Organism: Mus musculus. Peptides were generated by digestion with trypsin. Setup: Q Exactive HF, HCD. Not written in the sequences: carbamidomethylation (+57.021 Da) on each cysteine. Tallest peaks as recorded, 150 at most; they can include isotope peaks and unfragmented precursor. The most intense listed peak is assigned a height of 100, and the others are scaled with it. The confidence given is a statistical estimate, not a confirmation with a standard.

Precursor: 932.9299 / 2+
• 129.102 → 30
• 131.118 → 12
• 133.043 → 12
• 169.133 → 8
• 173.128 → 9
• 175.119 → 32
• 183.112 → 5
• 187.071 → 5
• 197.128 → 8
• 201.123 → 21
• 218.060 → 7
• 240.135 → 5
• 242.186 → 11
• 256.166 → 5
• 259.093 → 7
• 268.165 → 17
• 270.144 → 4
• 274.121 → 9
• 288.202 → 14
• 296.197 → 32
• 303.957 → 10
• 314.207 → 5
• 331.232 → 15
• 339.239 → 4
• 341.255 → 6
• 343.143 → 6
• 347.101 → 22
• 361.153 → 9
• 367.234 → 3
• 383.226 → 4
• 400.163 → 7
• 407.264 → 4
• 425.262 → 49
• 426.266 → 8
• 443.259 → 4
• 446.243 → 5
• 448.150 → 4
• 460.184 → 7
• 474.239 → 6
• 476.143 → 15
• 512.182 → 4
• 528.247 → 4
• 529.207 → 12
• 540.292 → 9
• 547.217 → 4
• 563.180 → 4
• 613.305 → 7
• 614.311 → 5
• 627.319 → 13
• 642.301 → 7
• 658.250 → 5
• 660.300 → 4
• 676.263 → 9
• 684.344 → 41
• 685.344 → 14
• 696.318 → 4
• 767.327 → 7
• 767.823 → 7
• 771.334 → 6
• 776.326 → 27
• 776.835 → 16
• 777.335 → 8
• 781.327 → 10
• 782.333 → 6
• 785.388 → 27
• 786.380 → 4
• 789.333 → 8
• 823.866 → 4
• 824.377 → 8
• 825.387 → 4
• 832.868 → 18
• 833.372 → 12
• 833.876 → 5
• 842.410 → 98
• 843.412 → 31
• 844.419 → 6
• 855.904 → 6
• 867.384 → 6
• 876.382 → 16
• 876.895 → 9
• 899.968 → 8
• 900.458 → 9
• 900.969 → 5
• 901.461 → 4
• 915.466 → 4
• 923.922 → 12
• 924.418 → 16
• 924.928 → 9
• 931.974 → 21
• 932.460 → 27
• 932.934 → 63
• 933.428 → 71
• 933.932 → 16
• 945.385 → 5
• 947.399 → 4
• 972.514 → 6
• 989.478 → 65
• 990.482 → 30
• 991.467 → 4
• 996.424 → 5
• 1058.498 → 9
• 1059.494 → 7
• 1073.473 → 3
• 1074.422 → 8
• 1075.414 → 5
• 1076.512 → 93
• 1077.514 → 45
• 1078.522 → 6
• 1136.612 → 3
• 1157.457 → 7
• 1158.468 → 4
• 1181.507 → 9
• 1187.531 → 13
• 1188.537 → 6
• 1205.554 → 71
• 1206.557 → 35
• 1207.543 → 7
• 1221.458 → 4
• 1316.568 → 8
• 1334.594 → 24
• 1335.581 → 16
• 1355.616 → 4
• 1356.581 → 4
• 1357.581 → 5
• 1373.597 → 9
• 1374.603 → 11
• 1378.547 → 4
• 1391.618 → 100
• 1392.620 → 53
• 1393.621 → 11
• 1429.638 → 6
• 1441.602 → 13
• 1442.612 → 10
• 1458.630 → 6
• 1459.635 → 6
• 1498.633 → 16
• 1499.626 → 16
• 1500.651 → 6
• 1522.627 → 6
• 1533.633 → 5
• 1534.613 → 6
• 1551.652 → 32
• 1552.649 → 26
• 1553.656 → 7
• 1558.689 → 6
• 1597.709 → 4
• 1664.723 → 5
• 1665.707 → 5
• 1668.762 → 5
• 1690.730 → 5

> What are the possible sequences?
LSLCGEESFGTGSDHIR [high, 99%]

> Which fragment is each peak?
175.119 is y1; 288.202 is y2; 425.262 is y3; 540.292 is y4; 627.319 is y5; 684.344 is y6; 785.388 is y7; 842.410 is y8; 989.478 is y9; 1076.512 is y10; 1205.554 is y11; 1334.594 is y12; 1391.618 is y13; 696.318 is y13++; 1551.652 is y14; 776.326 is y14++; 1664.723 is y15; 832.868 is y15++; 201.123 is b2; 314.207 is b3; 474.239 is b4; 660.300 is b6; 876.382 is b8; 1181.507 is b11; 1690.730 is b16; 1058.498 is y10-H2O; 1187.531 is y11-H2O; 1373.597 is y13-H2O; 1374.603 is y13-NH3; 1533.633 is y14-H2O; 1534.613 is y14-NH3; 767.327 is y14-H2O++; 823.866 is y15-H2O++; 867.384 is y16-H2O++; 183.112 is b2-H2O; 296.197 is b3-H2O; 771.334 is b7-H2O; 173.128 is a2; 446.243 is a4; 923.922 is p-H2O++; 924.418 is p-NH3++; 187.071 is internal-GE; 218.060 is internal-CG; 259.093 is internal-EE; 274.121 is internal-LC; 343.143 is internal-SLC-H2O; 347.101 is internal-CGE; 361.153 is internal-SLC; 460.184 is internal-LCGE; 476.143 is internal-CGEE; 133.043 is immonium C(cam); 426.266 is y3 isotope; 685.344 is y6 isotope; 767.823 is y14-H2O++ isotope; 776.835 is y14++ isotope; 777.335 is y14++ 2nd isotope; 833.372 is y15++ isotope; 833.876 is y15++ 2nd isotope; 843.412 is y8 isotope; 844.419 is y8 2nd isotope; 924.928 is p-NH3++ isotope; 990.482 is y9 isotope; 1059.494 is y10-H2O isotope; 1077.514 is y10 isotope; 1078.522 is y10 2nd isotope; 1188.537 is y11-H2O isotope; 1206.557 is y11 isotope; 1392.620 is y13 isotope; 1393.621 is y13 2nd isotope; 1552.649 is y14 isotope; 1553.656 is y14 2nd isotope

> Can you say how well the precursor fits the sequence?
Since the calculated m/z is 932.9283, the error works out to +1.7 ppm.

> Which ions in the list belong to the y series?
y1, y2, y3, y4, y5, y6, y7, y8, y9, y10, y11, y12, y13, y14 and y15.

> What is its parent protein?
Phosphoglucomutase-1 (Pgm1, Q9D0F9), residues 371 to 387.

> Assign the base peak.
The peak at m/z 1391.618 belongs to y13, i.e. the last 13 residues (GEESFGTGSDHIR), charge 1+.